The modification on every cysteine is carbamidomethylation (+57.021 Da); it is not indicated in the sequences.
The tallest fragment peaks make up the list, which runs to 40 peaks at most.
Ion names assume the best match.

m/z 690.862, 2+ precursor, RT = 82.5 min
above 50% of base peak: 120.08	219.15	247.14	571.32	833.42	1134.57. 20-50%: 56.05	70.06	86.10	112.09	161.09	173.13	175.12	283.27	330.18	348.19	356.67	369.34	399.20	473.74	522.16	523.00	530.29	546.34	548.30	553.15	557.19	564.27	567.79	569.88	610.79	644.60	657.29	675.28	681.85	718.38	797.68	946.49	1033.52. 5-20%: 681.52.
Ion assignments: {"y1 +R": 175.12, "y5": 571.32, "y6 +F": 718.38, "y7 +D": 833.42, "y8 +L": 946.49, "y9 +S": 1033.52, "y10 +T": 1134.57, "y10++": 567.79, "b2 +FV": 247.14, "b3 +T": 348.19, "b5 +SL": 548.30, "b3-H2O": 330.18, "b5-H2O": 530.29, "a2": 219.15, "p-H2O++": 681.85, "imm(P)": 70.06, "imm(L/I)": 86.10, "imm(R-NH3)": 112.09, "imm(F)": 120.08}
Best match: FVTSLDFPLADR - 0.99
Modified residues: none | Theoretical neutral mass: 1379.7085 Da | Intensity explained: 61% | Cleavages seen: 7 of 11 | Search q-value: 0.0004 | Precursor neutral mass: 1379.709 Da

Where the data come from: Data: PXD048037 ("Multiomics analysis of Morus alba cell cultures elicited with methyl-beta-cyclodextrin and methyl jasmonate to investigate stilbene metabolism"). Sampled organism(s): Morus alba. The sample: material: suspension culture cells; extract: total protein, phenol extraction, tryptic digest. Cleaved with trypsin. Data were collected with CID fragmentation on 6550 iFunnel Q-TOF LC/MS.